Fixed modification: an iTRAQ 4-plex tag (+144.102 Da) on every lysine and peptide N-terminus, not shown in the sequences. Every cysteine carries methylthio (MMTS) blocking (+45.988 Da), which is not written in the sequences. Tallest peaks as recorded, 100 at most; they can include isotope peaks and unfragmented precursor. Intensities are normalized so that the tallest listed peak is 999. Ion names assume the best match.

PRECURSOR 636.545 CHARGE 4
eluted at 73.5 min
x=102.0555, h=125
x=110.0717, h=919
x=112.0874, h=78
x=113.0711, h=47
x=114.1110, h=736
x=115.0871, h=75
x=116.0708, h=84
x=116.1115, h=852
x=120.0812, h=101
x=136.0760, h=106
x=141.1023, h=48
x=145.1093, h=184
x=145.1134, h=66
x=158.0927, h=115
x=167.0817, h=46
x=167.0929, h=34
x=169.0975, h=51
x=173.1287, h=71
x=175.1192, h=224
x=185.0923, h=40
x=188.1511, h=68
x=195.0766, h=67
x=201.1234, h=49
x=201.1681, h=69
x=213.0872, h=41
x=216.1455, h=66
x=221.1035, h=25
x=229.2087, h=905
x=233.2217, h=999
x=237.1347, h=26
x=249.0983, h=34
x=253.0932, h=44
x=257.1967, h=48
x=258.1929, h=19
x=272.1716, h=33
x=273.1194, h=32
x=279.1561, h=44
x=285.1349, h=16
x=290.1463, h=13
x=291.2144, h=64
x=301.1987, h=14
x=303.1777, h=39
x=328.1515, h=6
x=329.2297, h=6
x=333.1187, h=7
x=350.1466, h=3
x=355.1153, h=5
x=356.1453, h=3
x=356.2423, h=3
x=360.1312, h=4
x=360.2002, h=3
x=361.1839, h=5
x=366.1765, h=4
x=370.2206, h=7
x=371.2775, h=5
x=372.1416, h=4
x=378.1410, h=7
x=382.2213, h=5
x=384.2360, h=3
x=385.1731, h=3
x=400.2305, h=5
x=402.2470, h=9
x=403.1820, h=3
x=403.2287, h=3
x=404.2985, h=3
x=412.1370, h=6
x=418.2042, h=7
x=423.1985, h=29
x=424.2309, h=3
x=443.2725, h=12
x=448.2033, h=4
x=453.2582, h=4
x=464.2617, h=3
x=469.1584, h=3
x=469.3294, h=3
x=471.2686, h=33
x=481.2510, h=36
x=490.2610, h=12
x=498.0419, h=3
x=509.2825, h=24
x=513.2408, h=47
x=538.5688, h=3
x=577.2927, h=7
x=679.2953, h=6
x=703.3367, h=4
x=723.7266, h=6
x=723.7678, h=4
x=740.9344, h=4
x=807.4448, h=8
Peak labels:
110.0717 imm. H
116.1115 tag reporter
114.1110 tag reporter
175.1192 y1
145.1093 intact tag
102.0555 imm. E
158.0927 y1-NH3
112.0874 imm. R-NH3
188.1511 a1
216.1455 b1
303.1777 b2
471.2686 b4
273.1194 y2-NH3
290.1463 y2
443.2725 a4
490.2610 y4
577.2927 y5
382.2213 b3-H2O
400.2305 b3
453.2582 b4-H2O
403.2287 y3
403.1820 int(SSLD)
Interpretation: ASPALGSGHHDGSGDSLEM[Oxidation]SSLDR (confidence 85%) or another sequence or form (confidence 15%)
Modifications: oxidation on M19
Theoretical neutral mass: 2542.1476 Da
Matched intensity: 50%
Bond coverage: 9 of 23
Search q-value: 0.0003
Measured neutral mass: 2542.151 Da

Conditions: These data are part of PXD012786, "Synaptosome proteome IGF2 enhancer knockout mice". The sample was taken from Mus musculus. Conditions of this sample: strain: 129S1 background; material: striatal synaptosomes; itraq channels: wild type and Igf2 enhancer knockout striatum pools. The digestion used trypsin. Measurements were performed with Q Exactive as the instrument.